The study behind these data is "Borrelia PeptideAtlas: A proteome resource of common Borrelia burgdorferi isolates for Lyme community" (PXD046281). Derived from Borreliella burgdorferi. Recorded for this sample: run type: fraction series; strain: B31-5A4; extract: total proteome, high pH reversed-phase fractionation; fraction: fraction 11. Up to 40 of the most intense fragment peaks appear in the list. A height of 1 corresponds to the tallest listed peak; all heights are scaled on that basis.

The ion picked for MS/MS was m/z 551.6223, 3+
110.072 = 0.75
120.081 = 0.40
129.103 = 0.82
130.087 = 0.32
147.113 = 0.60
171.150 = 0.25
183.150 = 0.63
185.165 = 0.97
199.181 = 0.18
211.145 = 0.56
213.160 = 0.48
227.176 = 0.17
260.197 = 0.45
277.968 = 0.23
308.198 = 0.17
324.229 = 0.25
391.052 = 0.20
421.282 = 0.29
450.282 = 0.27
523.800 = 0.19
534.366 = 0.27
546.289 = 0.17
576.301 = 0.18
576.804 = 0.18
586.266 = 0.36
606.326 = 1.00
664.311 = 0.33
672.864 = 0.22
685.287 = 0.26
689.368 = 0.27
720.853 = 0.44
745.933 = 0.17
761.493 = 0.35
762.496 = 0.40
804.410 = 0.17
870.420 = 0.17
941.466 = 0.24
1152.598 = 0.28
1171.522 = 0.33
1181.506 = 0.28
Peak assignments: [(110.072, "H immonium"), (129.103, "y1-H2O"), (130.087, "y1-NH3"), (147.113, "y1"), (185.165, "a2"), (213.160, "b2"), (260.197, "y2"), (576.301, "y5"), (586.266, "y10++"), (664.311, "y12++"), (720.853, "y13++"), (804.410, "y7"), (941.466, "y8"), (1171.522, "y10")]
Sequence: IVLGVN(deam)DHDINSDLK, 99%
Modified residues: deamidation on N6; Chemical formula: C71H117N19O26; Error: +2.0 ppm; Explained intensity: 45%; Backbone bonds with an ion: 8 of 14; Measured neutral mass: 1651.845 Da; Order taken from the database: I1-V2, G4-V5, N6-D7, D9-I10, N11-D13